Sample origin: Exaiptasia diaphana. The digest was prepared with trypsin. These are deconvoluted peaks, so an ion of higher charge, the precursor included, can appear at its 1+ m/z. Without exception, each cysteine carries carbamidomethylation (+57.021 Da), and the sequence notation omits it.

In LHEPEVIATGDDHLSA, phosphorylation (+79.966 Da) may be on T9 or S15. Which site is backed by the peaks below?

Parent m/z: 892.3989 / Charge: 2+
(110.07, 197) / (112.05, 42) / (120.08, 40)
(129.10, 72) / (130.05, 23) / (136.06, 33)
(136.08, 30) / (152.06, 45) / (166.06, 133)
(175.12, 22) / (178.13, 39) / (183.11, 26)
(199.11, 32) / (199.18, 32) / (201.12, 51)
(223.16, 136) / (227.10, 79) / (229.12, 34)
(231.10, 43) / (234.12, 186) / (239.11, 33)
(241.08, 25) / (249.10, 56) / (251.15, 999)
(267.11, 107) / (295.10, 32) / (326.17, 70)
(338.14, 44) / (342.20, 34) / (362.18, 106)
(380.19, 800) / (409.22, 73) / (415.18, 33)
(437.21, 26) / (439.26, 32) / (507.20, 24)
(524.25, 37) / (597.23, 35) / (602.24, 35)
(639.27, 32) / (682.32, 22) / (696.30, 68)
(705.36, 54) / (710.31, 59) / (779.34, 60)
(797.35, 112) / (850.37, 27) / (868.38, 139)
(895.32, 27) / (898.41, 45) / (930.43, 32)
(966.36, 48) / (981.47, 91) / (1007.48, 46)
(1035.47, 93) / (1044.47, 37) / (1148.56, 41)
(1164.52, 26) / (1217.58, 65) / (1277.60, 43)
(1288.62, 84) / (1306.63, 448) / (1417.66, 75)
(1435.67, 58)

The site is S15, and the peptide is written LHEPEVIATGDDHLS(+79.97)A. y_4 at 507.20 and b_12 at 1277.60: consistent with S15, not with T9.

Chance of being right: 99%
Explained peaks:
imm. H: 110.07
EP-CO internal: 199.11
EV-CO internal: 201.12
a_2: 223.16
EP internal: 227.10
EV internal: 229.12
HE-CO internal: 239.11
HE-H2O internal: 249.10
b_2: 251.15
HE internal: 267.11
PEV internal: 326.17
EVI internal: 342.20
b_3-H2O: 362.18
b_3: 380.19
y_4-H3PO4: 409.22
PEVI internal: 439.26
y_4: 507.20
y_5-H3PO4: 524.25
y_6-H3PO4: 639.27
y_7-H3PO4: 696.30
b_6: 705.36
y_8-H3PO4: 797.35
y_9-H3PO4: 868.38
y_8: 895.32
y_9: 966.36
y_10-H3PO4: 981.47
b_12: 1277.60
y_13-H3PO4: 1306.63
y_14-H3PO4: 1435.67